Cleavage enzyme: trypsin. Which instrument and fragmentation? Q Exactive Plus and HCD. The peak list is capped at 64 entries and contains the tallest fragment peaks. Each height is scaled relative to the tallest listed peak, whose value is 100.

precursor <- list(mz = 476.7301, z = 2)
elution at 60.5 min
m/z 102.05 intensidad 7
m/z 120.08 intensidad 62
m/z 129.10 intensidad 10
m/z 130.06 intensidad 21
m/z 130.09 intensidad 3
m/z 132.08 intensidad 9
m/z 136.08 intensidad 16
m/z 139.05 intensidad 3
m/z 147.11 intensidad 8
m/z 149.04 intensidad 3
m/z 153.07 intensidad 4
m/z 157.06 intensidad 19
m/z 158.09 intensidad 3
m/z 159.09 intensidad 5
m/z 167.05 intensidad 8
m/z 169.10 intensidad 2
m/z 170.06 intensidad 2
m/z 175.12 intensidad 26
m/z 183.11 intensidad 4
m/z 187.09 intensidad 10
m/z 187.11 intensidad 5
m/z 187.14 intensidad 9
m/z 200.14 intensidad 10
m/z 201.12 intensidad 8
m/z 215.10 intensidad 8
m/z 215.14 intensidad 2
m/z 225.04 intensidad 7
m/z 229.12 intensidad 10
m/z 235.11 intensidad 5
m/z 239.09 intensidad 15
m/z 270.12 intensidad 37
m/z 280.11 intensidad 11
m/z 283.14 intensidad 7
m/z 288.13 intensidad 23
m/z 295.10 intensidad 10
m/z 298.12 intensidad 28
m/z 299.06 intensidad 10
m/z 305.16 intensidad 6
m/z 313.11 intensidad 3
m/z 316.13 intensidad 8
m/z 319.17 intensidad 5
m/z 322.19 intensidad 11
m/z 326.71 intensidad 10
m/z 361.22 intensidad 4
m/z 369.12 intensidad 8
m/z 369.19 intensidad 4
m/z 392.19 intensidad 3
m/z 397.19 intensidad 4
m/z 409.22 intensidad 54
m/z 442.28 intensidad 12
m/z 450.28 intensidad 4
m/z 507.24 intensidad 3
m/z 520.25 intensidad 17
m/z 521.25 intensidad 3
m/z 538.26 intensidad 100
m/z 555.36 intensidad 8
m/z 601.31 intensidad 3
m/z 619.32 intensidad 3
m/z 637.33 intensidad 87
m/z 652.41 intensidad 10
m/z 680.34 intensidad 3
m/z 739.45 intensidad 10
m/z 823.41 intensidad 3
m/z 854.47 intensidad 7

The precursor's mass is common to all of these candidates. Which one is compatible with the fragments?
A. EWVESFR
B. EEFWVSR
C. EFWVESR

The answer is A. b and y ions matched: 8 for A, 3 for B and 2 for C.

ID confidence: 99%
Assignments:
102.05  a1
120.08  imm F
158.09  y1-17
159.09  imm W
175.12  y1
201.12  internal-VE-28
229.12  internal-VE
235.11  internal-SF
288.13  a2
298.12  b2-18
305.16  y2-17
316.13  b2
319.17  y5(2+)
322.19  y2
392.19  y3-17
397.19  b3-18
409.22  y3
520.25  y4-18
538.26  y4
619.32  y5-18
637.33  y5
823.41  y6